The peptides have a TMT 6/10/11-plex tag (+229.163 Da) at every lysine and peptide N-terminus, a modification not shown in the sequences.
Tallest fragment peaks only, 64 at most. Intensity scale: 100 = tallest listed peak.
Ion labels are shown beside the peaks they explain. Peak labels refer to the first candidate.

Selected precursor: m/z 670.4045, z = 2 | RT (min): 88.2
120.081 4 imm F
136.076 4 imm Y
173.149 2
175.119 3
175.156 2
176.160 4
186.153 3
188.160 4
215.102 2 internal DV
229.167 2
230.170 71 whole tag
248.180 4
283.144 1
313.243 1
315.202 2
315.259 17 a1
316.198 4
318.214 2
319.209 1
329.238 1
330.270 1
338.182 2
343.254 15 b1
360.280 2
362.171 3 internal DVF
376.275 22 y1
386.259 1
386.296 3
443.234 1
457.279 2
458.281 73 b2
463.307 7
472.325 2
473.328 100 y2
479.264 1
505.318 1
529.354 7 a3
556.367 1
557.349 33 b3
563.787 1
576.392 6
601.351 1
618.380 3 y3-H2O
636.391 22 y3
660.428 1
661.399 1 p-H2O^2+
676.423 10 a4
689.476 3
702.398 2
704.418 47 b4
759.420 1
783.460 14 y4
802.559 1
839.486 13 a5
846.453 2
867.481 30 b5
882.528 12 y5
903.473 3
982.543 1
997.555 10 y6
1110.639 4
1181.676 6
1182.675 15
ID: IDVFYPK
Probability correct: 0.99
Mods: only the fixed ones
Calculated mass: 1338.7953 Da
Precursor mass error: -0.7 ppm
Intensity explained: 83%
Neutral mass: 1338.794 Da
Order taken from the database: none

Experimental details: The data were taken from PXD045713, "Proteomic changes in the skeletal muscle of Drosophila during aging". The origin of the sample is Drosophila melanogaster. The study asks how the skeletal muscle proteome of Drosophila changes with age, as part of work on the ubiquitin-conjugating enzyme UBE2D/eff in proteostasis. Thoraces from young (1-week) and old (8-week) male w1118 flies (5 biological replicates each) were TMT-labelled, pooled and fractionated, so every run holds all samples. The sample: run type: fraction series; strain: w1118; material: thorax (skeletal muscle), male; mixed conditions: age 1 week and 8 weeks; fraction: 8. The peptides result from digestion with trypsin. The instrument was Orbitrap Fusion, and the fragmentation method was HCD.